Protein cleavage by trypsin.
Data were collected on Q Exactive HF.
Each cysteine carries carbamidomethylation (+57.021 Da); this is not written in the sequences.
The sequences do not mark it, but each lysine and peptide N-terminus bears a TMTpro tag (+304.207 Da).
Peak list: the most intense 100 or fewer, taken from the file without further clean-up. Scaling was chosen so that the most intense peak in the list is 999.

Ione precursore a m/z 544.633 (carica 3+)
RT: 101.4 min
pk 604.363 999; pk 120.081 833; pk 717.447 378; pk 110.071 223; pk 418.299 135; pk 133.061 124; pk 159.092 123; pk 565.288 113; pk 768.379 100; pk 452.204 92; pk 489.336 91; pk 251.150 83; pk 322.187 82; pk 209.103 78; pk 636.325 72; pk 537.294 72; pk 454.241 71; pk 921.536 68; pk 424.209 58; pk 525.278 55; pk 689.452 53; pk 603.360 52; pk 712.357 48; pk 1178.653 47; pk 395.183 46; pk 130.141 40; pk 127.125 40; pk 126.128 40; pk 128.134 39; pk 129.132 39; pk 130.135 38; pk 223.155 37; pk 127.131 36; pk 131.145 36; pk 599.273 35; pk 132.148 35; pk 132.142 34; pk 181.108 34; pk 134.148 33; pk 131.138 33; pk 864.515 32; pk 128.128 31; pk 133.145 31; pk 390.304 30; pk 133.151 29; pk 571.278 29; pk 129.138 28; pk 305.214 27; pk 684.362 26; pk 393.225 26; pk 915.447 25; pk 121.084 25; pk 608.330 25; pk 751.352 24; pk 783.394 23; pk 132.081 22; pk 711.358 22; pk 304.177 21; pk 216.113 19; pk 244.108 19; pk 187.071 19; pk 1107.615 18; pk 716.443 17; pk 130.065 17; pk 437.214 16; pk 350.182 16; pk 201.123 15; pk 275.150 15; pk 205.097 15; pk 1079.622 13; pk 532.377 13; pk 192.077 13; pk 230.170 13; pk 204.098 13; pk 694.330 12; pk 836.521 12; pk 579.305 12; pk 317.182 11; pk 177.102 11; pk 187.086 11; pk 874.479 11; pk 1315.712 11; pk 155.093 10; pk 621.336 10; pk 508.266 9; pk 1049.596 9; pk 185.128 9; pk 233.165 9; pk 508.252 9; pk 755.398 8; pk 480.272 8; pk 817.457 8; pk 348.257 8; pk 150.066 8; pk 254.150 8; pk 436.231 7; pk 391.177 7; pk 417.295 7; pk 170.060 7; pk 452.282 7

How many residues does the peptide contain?
Length: 12 residues.

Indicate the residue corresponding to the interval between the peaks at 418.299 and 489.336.
A gap of 71.037 fits alanine (A), residue mass 71.037.

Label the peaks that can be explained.
y(2) = 204.098 | y(3) = 317.182 | y(4) = 454.241 | y(5) = 525.278 | y(6) = 711.358 | y(7) = 768.379 | y(8) = 915.447 | b(1) = 418.299 | b(2) = 489.336 | b(3) = 604.363 | b(4) = 717.447 | b(5) = 864.515 | b(6) = 921.536 | b(7) = 1107.615 | b(8) = 1178.653 | b(9) = 1315.712 | y(2)-NH3 = 187.071 | y(4)-H2O = 436.231 | y(4)-NH3 = 437.214 | y(5)-NH3 = 508.252 | y(6)-NH3 = 694.330 | y(7)-NH3 = 751.352 | a(1) = 390.304 | a(4) = 689.452 | a(5) = 836.521 | a(7) = 1079.622 | int FG-CO = 177.102 | int AH-CO = 181.108 | int LA = 185.128 | int FG = 205.097 | int AH = 209.103 | int GW-CO = 216.113 | int HL-CO = 223.155 | int GW = 244.108 | int HL = 251.150 | int AHL = 322.187 | int FGW = 391.177 | int AHLA = 393.225 | int WAH = 395.183 | int GWAH = 452.204 | int WAHL = 508.266 | imm H = 110.071 | imm F = 120.081 | imm W = 159.092 | intact tag = 305.214 | reporter = 126.128 | reporter = 127.125 | reporter = 127.131 | reporter = 128.128 | reporter = 128.134 | reporter = 129.132 | reporter = 129.138 | reporter = 130.135 | reporter = 130.141 | reporter = 131.138 | reporter = 131.145 | reporter = 132.142 | reporter = 132.148 | reporter = 133.145 | reporter = 133.151 | reporter = 134.148 | imm F isotope = 121.084

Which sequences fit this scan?
LADLFGWAHLAN - 99%

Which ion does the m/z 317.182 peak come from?
m/z 317.182 is labelled y(3), which refers to the last 3 residues (LAN), charge 1+.

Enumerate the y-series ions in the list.
y2, y3, y4, y5, y6, y7 and y8.

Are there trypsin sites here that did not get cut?
Zero missed sites.